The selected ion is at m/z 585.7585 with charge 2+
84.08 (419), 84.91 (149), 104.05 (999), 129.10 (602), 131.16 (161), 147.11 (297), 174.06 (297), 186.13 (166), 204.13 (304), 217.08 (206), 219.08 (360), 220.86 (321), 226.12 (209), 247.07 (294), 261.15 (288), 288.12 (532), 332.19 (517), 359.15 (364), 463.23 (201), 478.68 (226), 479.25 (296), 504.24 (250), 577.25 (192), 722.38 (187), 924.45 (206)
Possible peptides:
#1 MDSDDKFAGGK | secure
Modified residues: none; Chemical formula: C48H75N13O19S; Share of listed intensity explained: 66%; Bond coverage: 7 of 10; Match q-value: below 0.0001; Taxon: Streptococcus pneumoniae; Observed mass: 1169.502 Da; Order not shown by the fragments: M1-D2, S3-D4, D5-K6
Ions assigned:
  84.08 immonium K-NH3
  104.05 immonium M
  129.10 y1-H2O
  147.11 y1
  204.13 y2
  219.08 a2
  247.07 b2
  261.15 y3
  332.19 y4
  359.15 int. DDK
  479.25 y5
  577.25 precursor-NH3++
  722.38 y7
  924.45 y9

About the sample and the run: Species listed for the study: Streptococcus pneumoniae TIGR4 and Streptococcus pneumoniae D39. Sample conditions: strain: D39; genotype: wild type; material: cell lysate; extract: size-exclusion fractions 4-5, >10 kDa, SDS-PAGE band. The sample was digested using trypsin. Mass spectrometer used: Q Exactive HF.